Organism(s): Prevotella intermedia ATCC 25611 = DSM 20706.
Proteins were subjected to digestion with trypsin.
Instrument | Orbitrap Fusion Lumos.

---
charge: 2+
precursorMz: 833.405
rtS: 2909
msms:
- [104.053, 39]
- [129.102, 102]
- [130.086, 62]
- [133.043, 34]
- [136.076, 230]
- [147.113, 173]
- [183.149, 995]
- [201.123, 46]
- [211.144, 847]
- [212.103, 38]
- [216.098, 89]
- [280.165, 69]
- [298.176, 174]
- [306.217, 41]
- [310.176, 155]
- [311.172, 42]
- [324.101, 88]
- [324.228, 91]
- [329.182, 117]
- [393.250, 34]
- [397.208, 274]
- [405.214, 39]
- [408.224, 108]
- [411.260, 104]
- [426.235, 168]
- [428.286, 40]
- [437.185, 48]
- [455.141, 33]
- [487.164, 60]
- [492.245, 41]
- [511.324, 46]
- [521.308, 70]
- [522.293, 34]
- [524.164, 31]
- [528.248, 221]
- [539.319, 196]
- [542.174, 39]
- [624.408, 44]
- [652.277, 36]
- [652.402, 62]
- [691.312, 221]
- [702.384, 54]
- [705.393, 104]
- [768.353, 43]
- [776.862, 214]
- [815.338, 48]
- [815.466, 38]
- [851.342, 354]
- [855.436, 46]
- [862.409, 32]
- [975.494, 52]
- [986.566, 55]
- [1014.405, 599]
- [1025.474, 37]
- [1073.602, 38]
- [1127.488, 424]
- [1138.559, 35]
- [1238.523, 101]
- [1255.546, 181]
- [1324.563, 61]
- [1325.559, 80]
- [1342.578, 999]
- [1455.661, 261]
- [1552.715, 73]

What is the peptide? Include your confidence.
LPISQLYC(cam)YMSYK - very strong

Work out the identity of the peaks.
Imm-M 104.05, y1-H2O 129.10, y1-NH3 130.09, Imm-C(cam) 133.04, Imm-Y 136.08, y1 147.11, a2 183.15, int IS 201.12, b2 211.14, int SQ 216.10, int PIS-H2O 280.17, int PIS 298.18, b3-H2O 306.22, y2 310.18, int ISQ-H2O 311.17, int YC(cam) 324.10, b3 324.23, int ISQ 329.18, b4-H2O 393.25, y3 397.21, int QLY 405.21, b4 411.26, int PISQ 426.24, int LYC(cam) 437.19, int C(cam)YM 455.14, int YC(cam)Y 487.16, int SQLY 492.25, a5 511.32, b5-H2O 521.31, b5-NH3 522.29, y4 528.25, b5 539.32, int C(cam)YMS 542.17, a6 624.41, b6 652.40, y5 691.31, int PISQLY 702.38, y12-NH3^2 768.35, y12^2 776.86, b7 815.47, y6 851.34, b8 975.49, y7 1014.41, y8 1127.49, b9 1138.56, y9-NH3 1238.52, y9 1255.55, y10-H2O 1324.56, y10-NH3 1325.56, y10 1342.58, y11 1455.66, y12 1552.72
Probably mixed in: FLHTLENMGPSPEPNLTVLYSPALPEGFKK (4+), giving y6 705.39, b7 855.44, y9 986.57, y10 1073.60